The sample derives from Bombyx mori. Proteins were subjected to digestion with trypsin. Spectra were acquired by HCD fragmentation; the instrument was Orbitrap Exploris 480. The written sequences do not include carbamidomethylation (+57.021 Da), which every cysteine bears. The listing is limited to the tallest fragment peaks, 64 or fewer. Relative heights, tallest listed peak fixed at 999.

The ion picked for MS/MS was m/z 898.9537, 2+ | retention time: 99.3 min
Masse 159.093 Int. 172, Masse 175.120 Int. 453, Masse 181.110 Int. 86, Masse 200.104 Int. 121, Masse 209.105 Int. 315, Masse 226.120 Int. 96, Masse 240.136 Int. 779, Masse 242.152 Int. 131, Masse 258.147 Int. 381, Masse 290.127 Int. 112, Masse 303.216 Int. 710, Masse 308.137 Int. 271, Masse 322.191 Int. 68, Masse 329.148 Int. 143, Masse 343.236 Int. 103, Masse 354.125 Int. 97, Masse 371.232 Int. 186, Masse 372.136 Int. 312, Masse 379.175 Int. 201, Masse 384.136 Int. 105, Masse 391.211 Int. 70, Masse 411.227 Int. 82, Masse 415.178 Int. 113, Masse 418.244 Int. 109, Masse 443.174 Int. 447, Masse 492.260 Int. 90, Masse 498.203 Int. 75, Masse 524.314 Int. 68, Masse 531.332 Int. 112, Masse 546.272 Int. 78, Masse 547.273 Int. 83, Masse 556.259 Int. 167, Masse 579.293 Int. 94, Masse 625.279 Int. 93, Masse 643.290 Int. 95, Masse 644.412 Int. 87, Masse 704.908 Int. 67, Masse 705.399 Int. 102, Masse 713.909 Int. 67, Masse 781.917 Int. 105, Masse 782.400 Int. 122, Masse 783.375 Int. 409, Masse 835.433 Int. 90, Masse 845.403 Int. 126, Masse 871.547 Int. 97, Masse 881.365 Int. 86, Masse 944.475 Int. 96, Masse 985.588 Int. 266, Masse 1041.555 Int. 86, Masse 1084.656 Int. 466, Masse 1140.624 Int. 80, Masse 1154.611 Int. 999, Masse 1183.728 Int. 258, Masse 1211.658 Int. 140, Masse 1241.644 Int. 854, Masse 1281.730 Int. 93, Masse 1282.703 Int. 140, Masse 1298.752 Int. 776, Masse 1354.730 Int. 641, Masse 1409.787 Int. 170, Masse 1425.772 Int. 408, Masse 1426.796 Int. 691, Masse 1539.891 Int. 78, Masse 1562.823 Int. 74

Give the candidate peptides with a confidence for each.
{"SM[Oxidation]HALSPIVYMNYVR": 0.98}

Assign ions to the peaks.
- y1, 175.120
- y6, 845.403
- y7, 944.475
- y9, 1154.611
- y10, 1241.644
- y11, 1354.730
- y12, 1425.772
- y13, 1562.823
- y13++, 781.917
- b3, 372.136
- b4, 443.174
- b5, 556.259
- b6, 643.290
- b3-CH4SO, 308.137
- b3-H2O, 354.125
- b4-CH4SO, 379.175
- b5-CH4SO, 492.260
- b6-CH4SO, 579.293
- b6-H2O, 625.279
- a4, 415.178
- int HAL, 322.191

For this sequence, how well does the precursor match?
Theory gives m/z 898.9448; the error is then +10.0 ppm.